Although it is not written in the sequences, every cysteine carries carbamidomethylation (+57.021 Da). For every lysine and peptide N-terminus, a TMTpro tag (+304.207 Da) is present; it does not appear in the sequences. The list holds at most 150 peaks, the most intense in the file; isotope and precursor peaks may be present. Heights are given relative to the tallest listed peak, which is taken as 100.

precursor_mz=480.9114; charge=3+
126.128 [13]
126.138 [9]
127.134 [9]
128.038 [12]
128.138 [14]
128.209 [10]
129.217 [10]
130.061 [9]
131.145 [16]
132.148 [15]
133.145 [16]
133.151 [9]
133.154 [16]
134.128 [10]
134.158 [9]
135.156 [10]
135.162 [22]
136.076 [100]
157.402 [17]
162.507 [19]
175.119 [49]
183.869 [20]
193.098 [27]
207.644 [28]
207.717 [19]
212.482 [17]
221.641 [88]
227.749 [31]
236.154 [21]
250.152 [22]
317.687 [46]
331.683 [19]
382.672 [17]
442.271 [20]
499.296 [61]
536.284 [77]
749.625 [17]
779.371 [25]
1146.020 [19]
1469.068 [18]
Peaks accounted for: 175.119 = y1 | 536.284 = y4 | 779.371 = y6 | 442.271 = b1 | 221.641 = b1^2+ | 499.296 = b2 | 250.152 = b2^2+ | 331.683 = b3^2+ | 136.076 = immonium Y | 126.128 = reporter | 127.134 = reporter | 128.138 = reporter | 131.145 = reporter | 132.148 = reporter | 133.145 = reporter | 133.151 = reporter | 133.154 = reporter | 134.158 = reporter | 135.156 = reporter | 135.162 = reporter
Likeliest peptide: HGYENPTYR
Assignment confidence: good, 95%
Not ruled out: none close
Formula: C58[13C]7H94N16[15N]2O19
Theoretical neutral mass: 1439.7118 Da
Bonds covered: 5 of 8
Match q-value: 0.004
Protein match: Amyloid beta precursor like protein 1 (APLP1, P51693)
Residues: 636-644
Neutral mass: 1439.712 Da
Residues the ladder does not order: E4-N5, P6-Y8

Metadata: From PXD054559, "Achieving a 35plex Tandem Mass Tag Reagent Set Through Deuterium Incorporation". Sample organism: Homo sapiens. Recorded for this sample: material: cells. Proteins were subjected to digestion with trypsin. Fragmented by HCD.